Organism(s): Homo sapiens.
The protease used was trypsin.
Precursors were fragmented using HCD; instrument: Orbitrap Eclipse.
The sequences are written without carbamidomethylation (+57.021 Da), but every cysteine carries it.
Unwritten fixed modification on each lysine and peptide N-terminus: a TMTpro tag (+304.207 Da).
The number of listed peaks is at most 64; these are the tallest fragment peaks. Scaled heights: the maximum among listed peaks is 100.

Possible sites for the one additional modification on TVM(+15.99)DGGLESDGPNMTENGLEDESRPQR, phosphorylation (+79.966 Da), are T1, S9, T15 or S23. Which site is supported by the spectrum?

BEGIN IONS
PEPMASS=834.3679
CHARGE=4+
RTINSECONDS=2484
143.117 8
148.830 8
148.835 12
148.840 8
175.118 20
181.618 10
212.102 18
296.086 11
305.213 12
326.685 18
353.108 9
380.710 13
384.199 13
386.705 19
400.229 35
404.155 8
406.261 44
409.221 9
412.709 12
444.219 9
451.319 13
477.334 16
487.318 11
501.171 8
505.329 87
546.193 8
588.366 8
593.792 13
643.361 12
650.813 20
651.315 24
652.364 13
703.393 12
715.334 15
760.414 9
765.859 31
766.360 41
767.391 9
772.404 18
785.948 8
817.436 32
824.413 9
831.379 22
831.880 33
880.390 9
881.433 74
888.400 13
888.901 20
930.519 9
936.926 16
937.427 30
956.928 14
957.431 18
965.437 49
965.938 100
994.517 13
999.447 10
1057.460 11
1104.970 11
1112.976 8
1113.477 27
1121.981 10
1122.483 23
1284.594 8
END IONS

It sits on S9: TVM(+15.99)DGGLES(+79.97)DGPNMTENGLEDESRPQR. The ion evidence from y13(2+) at 765.859, y14(2+) at 831.379 and y17(2+) at 965.437 matches a modified S9 and not a modification on T15. A fit to b1 at 406.261, b2 at 505.329 and b6 at 881.433 is obtained with S9 and not with T1. The observation of y13(2+) at 765.859, y14(2+) at 831.379 and y17(2+) at 965.437 is consistent with S9 and inconsistent with S23.

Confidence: almost certain, 99%
What each peak is: {"y1": 175.118, "internal PN": 212.102, "intact tag": 305.213, "y6(2+)": 386.705, "y3": 400.229, "b1": 406.261, "y7(2+)": 444.219, "a2": 477.334, "b2-H2O": 487.318, "b2": 505.329, "b3-CH4SO": 588.366, "y10(2+)": 593.792, "y5": 643.361, "y11(2+)": 650.813, "y11(2+)+i": 651.315, "b3": 652.364, "b4-CH4SO": 703.393, "y12(2+)": 715.334, "b5-CH4SO": 760.414, "y13(2+)": 765.859, "y13(2+)+i": 766.360, "b4": 767.391, "y6": 772.404, "b6-CH4SO": 817.436, "b5": 824.413, "y14(2+)": 831.379, "y14(2+)+i": 831.880, "b6": 881.433, "y15(2+)": 888.400, "y15(2+)+i": 888.901, "b7-CH4SO": 930.519, "y16(2+)": 936.926, "y16(2+)+i": 937.427, "y17-NH3(2+)": 956.928, "y17-NH3(2+)+i": 957.431, "y17(2+)": 965.437, "y17(2+)+i": 965.938, "b7": 994.517, "y8-NH3": 999.447, "y19-H3PO4(2+)": 1057.460, "y20-H3PO4(2+)": 1121.981, "y20-H3PO4(2+)+i": 1122.483}